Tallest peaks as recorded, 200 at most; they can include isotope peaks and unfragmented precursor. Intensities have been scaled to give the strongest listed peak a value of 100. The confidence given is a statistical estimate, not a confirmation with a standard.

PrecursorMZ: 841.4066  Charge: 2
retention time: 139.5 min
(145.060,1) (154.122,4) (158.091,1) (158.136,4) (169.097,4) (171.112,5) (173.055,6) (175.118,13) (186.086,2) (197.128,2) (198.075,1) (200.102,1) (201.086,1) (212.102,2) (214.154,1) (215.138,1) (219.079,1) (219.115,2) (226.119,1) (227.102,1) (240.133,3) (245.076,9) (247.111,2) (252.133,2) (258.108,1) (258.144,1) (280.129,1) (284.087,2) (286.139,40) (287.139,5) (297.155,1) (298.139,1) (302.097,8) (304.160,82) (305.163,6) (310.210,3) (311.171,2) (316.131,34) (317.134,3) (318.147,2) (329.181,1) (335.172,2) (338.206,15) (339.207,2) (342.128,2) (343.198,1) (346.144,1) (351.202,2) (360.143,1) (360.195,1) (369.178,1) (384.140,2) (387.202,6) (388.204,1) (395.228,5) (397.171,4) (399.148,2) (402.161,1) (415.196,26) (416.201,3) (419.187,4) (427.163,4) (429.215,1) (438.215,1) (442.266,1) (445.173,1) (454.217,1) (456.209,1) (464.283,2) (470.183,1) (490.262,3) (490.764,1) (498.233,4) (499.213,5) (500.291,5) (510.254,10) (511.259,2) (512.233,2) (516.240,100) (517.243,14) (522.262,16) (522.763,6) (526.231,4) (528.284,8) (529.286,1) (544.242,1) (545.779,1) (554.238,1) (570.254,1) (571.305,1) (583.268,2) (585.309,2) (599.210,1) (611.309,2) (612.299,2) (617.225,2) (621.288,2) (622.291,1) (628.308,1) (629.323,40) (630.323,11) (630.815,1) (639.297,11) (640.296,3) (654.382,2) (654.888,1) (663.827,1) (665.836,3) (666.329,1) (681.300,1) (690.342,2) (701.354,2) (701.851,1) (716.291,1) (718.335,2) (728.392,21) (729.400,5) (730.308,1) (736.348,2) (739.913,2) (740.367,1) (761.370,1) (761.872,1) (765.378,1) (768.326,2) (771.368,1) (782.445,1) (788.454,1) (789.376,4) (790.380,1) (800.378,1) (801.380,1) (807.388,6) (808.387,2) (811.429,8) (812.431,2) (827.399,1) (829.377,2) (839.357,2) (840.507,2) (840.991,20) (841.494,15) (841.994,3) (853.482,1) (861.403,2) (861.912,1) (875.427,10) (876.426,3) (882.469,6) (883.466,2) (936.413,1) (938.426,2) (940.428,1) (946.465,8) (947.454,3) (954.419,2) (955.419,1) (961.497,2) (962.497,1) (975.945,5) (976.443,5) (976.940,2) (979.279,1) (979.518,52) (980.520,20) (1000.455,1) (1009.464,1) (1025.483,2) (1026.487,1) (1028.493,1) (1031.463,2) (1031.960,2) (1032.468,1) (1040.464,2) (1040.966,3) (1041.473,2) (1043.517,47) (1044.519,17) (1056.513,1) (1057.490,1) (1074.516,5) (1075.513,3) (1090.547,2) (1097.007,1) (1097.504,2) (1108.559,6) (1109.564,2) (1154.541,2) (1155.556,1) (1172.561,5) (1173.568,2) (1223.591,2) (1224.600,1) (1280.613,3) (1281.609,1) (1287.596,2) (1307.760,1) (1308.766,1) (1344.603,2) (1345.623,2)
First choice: [Gln->pyro-Glu]-QILGDEPAM[Oxidation]VLPDER [99%]
Modified residues: cyclisation to pyroglutamate on the N-terminus and oxidation on M9
Molecular formula: C72H116N18O26S
Monoisotopic mass: 1680.8029 Da
Error: -2.5 ppm
Intensity explained: 75%
Cleavages seen: 12 of 14
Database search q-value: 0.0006
Species: Chlamydomonas reinhardtii
Neutral mass: 1680.799 Da
Ion assignments:
internal GD-28: 145.06
y1-17: 158.09
internal PA: 169.10
internal LG: 171.11
internal GD: 173.06
y1: 175.12
a2: 197.13
internal AM[Oxidation]: 219.08
internal M[Oxidation]V-28: 219.12
internal EP: 227.10
internal DE: 245.08
internal M[Oxidation]V: 247.11
internal EPA-18: 280.13
internal GDE-18: 284.09
internal LGD: 286.14
internal LGD iso1: 287.14
internal EPA: 298.14
internal GDE: 302.10
y2: 304.16
y2 iso1: 305.16
a3: 310.21
internal PAM[Oxidation]: 316.13
internal PAM[Oxidation] iso1: 317.13
internal AM[Oxidation]V: 318.15
b3: 338.21
b3 iso1: 339.21
internal DEP: 342.13
internal M[Oxidation]VL: 360.20
b4: 395.23
internal GDEP: 399.15
y3-17: 402.16
y3: 419.19
y7-18^2+: 429.22
y7^2+: 438.22
internal EPAM[Oxidation]: 445.17
y9-64^2+: 490.26
y9-64^2+ iso1: 490.76
y4-18: 498.23
y4-17: 499.21
b5: 510.25
b5 iso1: 511.26
y4: 516.24
y4 iso1: 517.24
y9^2+: 522.26
y9^2+ iso1: 522.76
internal PAM[Oxidation]VL: 528.28
internal PAM[Oxidation]VL iso1: 529.29
y5-18: 611.31
y5-17: 612.30
b6-18: 621.29
b6-18 iso1: 622.29
y5: 629.32
y5 iso1: 630.32
b6: 639.30
b6 iso1: 640.30
b7-18: 718.34
y6: 728.39
y6 iso1: 729.40
b7: 736.35
b8-18: 789.38
b8-18 iso1: 790.38
b8: 807.39
b8 iso1: 808.39
y7-64: 811.43
y7-64 iso1: 812.43
y7: 875.43
y7 iso1: 876.43
y8-64: 882.47
y8-64 iso1: 883.47
b9-18: 936.41
y8: 946.47
b9: 954.42
b9 iso1: 955.42
y9-64: 979.52
y9-64 iso1: 980.52
y9: 1043.52
y9 iso1: 1044.52
y10-64: 1108.56
y10-64 iso1: 1109.56
y10-18: 1154.54
y10: 1172.56
y10 iso1: 1173.57
y11-64: 1223.59
y11-64 iso1: 1224.60
y12-64: 1280.61
y12-64 iso1: 1281.61
y11: 1287.60
y12: 1344.60

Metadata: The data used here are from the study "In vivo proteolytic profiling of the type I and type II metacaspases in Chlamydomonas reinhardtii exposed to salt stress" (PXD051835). Origin (species): Chlamydomonas reinhardtii. Recorded for this sample: material: cells; extract: N-terminal peptides enriched by strong cation exchange; mix: wild type (light label) and metacaspase mutant (heavy label). Digestion of the proteins employed trypsin. Instrument = Q Exactive HF; fragmentation = HCD.